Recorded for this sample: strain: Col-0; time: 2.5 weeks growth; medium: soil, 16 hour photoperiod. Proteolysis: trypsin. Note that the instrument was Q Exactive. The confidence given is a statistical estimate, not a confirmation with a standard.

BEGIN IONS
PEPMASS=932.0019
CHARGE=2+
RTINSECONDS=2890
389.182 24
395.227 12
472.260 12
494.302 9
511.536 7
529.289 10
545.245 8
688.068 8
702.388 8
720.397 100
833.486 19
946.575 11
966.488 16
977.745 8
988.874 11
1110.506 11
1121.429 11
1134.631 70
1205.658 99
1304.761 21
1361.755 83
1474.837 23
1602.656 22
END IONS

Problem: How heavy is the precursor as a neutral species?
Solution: 1861.989 Da, where the mass equals 2 times (m/z − 1.00728).

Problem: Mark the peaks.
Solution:
mz,ion
395.23,y3
494.30,y4
720.40,y6
833.49,y7
946.58,y8
1134.63,y10
1205.66,y11
1304.76,y12
1361.76,y13
1474.84,y14
702.39,y6-H2O

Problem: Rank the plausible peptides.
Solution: WAMLGVAGMLLPEVFTK 0.99

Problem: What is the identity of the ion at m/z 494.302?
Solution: m/z 494.302 is due to y4, that is, the last 4 residues (VFTK), charge 1+.

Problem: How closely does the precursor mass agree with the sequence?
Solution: From the calculated m/z, 931.9990, an error of +3.1 ppm follows.